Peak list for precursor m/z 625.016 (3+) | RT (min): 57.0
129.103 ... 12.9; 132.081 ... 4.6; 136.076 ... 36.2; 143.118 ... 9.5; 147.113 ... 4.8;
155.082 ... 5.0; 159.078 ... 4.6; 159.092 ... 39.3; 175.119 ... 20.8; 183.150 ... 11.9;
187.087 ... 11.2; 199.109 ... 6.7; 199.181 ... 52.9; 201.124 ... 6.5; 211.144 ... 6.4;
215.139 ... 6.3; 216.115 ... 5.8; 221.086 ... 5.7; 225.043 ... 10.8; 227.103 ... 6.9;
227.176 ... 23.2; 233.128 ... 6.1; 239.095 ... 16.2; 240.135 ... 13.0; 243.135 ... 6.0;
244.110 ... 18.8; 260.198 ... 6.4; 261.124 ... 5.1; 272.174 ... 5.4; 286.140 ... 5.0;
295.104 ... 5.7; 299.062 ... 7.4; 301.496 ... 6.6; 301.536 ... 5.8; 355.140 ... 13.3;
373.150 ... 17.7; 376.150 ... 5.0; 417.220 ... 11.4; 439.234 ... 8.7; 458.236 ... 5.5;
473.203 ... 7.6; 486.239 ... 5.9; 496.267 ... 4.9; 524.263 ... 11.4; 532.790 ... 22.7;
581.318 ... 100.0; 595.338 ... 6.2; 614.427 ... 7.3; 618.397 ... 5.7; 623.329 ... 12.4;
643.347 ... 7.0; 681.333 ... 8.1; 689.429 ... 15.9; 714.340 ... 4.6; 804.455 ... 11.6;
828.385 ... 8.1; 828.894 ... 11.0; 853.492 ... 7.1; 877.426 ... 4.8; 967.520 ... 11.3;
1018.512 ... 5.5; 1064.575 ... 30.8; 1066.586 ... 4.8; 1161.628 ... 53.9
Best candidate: ILEGWLPPYDATLTKR
Est. probability: 99%
Could also be: none
Formula: C88H137N21O24
Intensity explained: 65%
Cleavages seen: 8 of 15
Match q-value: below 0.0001
Measured neutral mass: 1872.026 Da
Stretches of unproven order: E3-L6, T12-K15
Ions assigned: imm. Y at 136.076, imm. W at 159.092, y1 at 175.119, internal LP-CO at 183.150, a2 at 199.181, internal LP at 211.144, internal TL at 215.139, internal GW-CO at 216.115, b2 at 227.176, internal PY-CO at 233.128, internal LE at 243.135, internal GW at 244.110, internal PY at 261.124, internal EGW-H2O at 355.140, internal EGW at 373.150, internal PYD at 376.150, internal PPYD at 473.203, internal LEGW at 486.239, y9^2 at 532.790, y10^2 at 581.318, y5 at 618.397, y6 at 689.429, y7 at 804.455, y8 at 967.520, y9 at 1064.575, y10 at 1161.628

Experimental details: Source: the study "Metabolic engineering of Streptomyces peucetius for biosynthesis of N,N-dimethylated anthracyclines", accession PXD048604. Biological source: Streptomyces peucetius subsp. caesius. Digest: trypsin. MS/MS on Q Exactive HF, fragmentation by HCD.